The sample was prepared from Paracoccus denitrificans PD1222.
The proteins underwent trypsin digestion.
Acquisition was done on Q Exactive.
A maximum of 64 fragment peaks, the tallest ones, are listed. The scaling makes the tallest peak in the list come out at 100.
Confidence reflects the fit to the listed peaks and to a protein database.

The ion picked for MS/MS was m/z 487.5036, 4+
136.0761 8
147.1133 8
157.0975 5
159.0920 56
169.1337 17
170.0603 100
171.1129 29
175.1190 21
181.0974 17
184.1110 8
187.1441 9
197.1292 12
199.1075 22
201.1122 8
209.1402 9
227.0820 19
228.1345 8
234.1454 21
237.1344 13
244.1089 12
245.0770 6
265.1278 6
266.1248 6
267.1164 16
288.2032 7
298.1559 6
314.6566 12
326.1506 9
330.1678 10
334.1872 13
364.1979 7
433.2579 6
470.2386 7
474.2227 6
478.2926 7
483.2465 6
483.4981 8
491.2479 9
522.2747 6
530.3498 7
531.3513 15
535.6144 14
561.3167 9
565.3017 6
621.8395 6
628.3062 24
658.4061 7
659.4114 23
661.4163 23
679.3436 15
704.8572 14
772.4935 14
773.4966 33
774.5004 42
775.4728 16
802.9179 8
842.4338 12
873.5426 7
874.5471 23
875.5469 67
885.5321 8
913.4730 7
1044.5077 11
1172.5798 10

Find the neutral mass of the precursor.
Multiplying (m/z − 1.00728) by 4 gives a neutral mass of 1945.985 Da.

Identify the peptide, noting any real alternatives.
WGVPVHVQMATIHQESK (confident, 99%)

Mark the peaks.
y1 at 147.1133; imm W at 159.0920; y2 at 234.1454; b2 at 244.1089; y5(2+) at 314.6566; PVH internal at 334.1872; VPVH internal at 433.2579; y12(3+) at 470.2386; y4-NH3 at 474.2227; precursor-NH3(4+) at 483.2465; precursor-NH3(4+) 13C at 483.4981; y4 at 491.2479; y14(3+) at 535.6144; PVHVQ internal at 561.3167; y5 at 628.3062; y12(2+) at 704.8572; y14(2+) at 802.9179; y7 at 842.4338; y8 at 913.4730; y9 at 1044.5077; y10 at 1172.5798

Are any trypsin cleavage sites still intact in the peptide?
None.

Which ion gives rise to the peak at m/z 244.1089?
The ion observed at m/z 244.1089 is b2. It represents the first 2 residues (WG), charge 1+.